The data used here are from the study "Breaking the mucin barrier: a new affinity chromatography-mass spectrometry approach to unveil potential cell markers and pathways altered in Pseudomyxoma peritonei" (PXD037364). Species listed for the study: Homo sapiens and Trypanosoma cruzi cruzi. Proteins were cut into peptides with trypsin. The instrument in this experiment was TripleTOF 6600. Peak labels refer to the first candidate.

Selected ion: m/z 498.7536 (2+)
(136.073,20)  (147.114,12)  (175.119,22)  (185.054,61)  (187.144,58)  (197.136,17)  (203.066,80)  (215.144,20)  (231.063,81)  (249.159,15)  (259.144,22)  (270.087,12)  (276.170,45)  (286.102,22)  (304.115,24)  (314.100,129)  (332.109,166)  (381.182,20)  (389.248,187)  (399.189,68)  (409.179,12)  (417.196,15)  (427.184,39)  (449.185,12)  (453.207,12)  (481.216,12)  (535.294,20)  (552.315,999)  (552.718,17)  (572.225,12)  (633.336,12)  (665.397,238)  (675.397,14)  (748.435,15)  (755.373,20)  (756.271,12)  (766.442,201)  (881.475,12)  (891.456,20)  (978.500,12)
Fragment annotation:
m/z 175.119: y1+
m/z 276.170: y2+
m/z 389.248: y3+
m/z 552.315: y4+
m/z 665.397: y5+
m/z 766.442: y6+
m/z 881.475: y7+
m/z 231.063: b2+
m/z 332.109: b3+
m/z 259.144: y2-NH3+
m/z 535.294: y4-NH3+
m/z 748.435: y6-H2O+
m/z 314.100: b3-H2O+
m/z 427.184: b4-H2O+
m/z 203.066: a2+
m/z 304.115: a3+
Proposed peptide: DDTIYLTR
Conf.: 99%
PTMs: none
Precursor error: +0.3 ppm
Backbone bonds with an ion: 7 of 7
Species: Homo sapiens
Order taken from the database: none